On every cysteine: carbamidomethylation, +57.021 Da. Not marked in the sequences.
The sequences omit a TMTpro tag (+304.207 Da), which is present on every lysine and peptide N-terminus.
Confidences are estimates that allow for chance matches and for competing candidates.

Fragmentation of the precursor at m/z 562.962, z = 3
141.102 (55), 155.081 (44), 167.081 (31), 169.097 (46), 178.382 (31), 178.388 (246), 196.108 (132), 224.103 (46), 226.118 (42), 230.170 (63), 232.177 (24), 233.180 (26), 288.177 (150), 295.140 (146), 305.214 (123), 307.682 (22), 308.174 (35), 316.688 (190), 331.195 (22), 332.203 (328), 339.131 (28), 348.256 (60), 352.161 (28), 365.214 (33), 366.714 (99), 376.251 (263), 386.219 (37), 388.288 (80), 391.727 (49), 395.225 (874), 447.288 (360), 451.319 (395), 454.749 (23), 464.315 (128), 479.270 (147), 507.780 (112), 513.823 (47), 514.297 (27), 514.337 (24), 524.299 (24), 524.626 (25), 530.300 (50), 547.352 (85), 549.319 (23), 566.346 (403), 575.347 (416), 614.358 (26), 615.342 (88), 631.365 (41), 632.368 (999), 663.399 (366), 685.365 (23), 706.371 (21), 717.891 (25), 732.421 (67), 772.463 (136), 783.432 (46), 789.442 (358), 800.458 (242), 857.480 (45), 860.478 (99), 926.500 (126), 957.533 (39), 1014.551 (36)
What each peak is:
ion	m/z
y1 +K	451.319
y2 +D	566.346
y3 +P	663.399
y3^2	332.203
b1 +A	376.251
b2 +A	447.288
b3 +Q	575.347
b4 +G	632.368
b6 +PA	800.458
b7 +G	857.480
y2-NH3	549.319
y4-H3PO4	732.421
y4-H3PO4^2	366.714
y5-H3PO4	789.442
y5-H3PO4^2	395.225
y6-H3PO4	860.478
y7-H3PO4	957.533
y7-H3PO4^2	479.270
y8-H3PO4	1014.551
y8-H3PO4^2	507.780
b4-H2O	614.358
b4-NH3	615.342
b6-NH3	783.432
b8-H3PO4	926.500
a1	348.256
a3	547.352
a6	772.463
precursor-H3PO4^3	530.300
int PA-CO	141.102
int GP	155.081
int PA	169.097
int GPA	226.118
cleaved tag	305.214
First choice: AAQGPAGS[Phospho]PDK
Chance of being right: 0.99
Runners-up: n/a
PTMs: phosphorylation on S8
Calculated monoisotopic mass: 1685.8635 Da
Residues whose order the peaks leave open: P5-A6

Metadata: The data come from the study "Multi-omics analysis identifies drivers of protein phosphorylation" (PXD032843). organism=Mus musculus. Sample conditions: strain: Collaborative Cross strains (mixed in multiplex); material: kidney; treatment: fasted 6 hours; extract: Fe-NTA phosphopeptide enrichment; multiplexed samples: male and female mice of 58 Collaborative Cross strains plus pooled reference. Proteolysis was carried out with Lys-C. Ion dissociation was performed by HCD.